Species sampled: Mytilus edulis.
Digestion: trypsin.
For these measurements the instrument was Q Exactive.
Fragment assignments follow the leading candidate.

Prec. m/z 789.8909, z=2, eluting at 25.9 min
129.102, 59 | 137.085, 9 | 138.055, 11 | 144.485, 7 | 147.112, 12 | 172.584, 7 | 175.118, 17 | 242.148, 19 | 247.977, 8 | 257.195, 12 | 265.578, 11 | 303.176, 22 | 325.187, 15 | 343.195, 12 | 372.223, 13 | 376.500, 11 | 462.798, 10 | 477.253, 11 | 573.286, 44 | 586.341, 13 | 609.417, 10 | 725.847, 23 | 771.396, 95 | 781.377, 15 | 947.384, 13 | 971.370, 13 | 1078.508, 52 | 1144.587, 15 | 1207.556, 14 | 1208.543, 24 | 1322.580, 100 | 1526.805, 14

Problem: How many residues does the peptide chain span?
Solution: The peptide is 13 residues long.

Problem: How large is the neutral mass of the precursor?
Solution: In daltons, 1577.767, from (m/z − 1.00728) × 2.

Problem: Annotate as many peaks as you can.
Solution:
mz,ion
175.118,y1
303.176,y2
771.396,y6
1078.508,y9
1207.556,y10
1322.580,y11
725.847,y12(2+)
257.195,b2
372.223,b3
781.377,precursor-NH3(2+)

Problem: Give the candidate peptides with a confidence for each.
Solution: KKDEGSYPLEEQR [0.99]